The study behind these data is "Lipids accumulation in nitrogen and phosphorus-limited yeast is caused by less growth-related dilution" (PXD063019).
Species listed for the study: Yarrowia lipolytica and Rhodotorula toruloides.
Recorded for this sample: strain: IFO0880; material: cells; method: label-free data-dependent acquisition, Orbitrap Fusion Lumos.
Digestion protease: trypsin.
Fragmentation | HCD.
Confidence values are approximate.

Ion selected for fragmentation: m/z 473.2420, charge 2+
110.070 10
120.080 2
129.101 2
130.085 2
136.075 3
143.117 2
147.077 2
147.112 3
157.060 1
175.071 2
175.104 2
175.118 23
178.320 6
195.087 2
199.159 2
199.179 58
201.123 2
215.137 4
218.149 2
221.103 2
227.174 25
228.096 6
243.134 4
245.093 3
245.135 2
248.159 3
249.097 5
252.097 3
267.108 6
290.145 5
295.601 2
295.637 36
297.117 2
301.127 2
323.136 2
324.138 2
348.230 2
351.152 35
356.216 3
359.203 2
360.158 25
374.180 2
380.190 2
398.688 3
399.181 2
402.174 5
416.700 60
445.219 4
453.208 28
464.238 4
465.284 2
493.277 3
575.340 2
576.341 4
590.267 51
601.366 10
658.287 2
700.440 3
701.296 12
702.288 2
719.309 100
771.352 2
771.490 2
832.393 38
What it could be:
#1 ILEHYDR | 0.99
Modifications: none
Chemical formula: C42H64N12O13
Calculated mass: 944.4716 Da
Intensity explained: 84%
Cleavage: one end was not made by the enzyme
Stretches of unproven order: none
Ions assigned:
110.070: immonium H
136.075: immonium Y
175.118: y1
199.179: a2
215.137: internal LE-CO
227.174: b2
243.134: internal LE
249.097: internal EH-H2O
267.108: internal EH
290.145: y2
295.637: y4++
301.127: internal HY
351.152: y5-H2O++
356.216: b3
360.158: y5++
380.190: internal LEH
416.700: y6++
453.208: y3
464.238: p-H2O++
465.284: a4
493.277: b4
590.267: y4
701.296: y5-H2O
702.288: y5-NH3
719.309: y5
832.393: y6